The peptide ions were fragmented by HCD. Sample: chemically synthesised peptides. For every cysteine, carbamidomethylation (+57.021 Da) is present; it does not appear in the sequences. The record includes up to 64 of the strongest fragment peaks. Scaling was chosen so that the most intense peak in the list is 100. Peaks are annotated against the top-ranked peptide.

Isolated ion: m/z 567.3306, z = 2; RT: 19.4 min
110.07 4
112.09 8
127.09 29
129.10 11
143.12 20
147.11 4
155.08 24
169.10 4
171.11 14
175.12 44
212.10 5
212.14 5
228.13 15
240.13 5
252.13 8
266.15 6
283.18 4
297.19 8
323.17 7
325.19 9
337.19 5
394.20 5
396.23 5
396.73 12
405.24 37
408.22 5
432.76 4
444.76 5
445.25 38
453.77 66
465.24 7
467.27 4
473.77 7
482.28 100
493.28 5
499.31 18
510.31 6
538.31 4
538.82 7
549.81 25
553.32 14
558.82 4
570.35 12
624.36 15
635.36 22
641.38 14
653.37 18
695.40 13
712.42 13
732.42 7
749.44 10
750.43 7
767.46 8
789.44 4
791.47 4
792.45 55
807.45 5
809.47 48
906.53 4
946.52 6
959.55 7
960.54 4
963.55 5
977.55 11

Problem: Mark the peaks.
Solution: 482.28: y10^2 | 453.77: y9^2 | 792.45: y8-17 | 809.47: y8 | 175.12: y1 | 445.25: y9-17^2 | 405.24: y8^2 | 127.09: internal GP-28 | 155.08: internal GP | 143.12: a2 | 499.31: y4 | 624.36: y6-17 | 228.13: b3 | 553.32: y5-17 | 171.11: b2 | 641.38: y6 | 695.40: y7-17 | 712.42: y7 | 570.35: y5 | 396.73: y8-17^2 | 325.19: b4 | 297.19: a4 | 252.13: internal GPP | 112.09: immonium R-17 | 538.82: y11^2 | 473.77: y10-17^2 | 959.55: b11 | 323.17: internal GPPA | 946.52: y10-17 | 266.15: internal PPA | 963.55: y10 | 396.23: internal APAR | 408.22: internal PPAAA | 240.13: internal PAA | 337.19: internal PPAA | 493.28: b6 | 169.10: internal PA | 906.53: y9 | 558.82: precursor-17^2

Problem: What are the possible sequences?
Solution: GLGPPAAAPARR (prob. 99%)

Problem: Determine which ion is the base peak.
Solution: mz=482.28; ion=y10^2; description=the last 10 residues (GPPAAAPARR), charge 2+

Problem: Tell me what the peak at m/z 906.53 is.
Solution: The peak at m/z 906.53 is y9: the last 9 residues (PPAAAPARR), charge 1+.

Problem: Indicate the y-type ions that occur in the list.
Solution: y1, y4, y5, y6, y7, y8, y9, y10 and y11.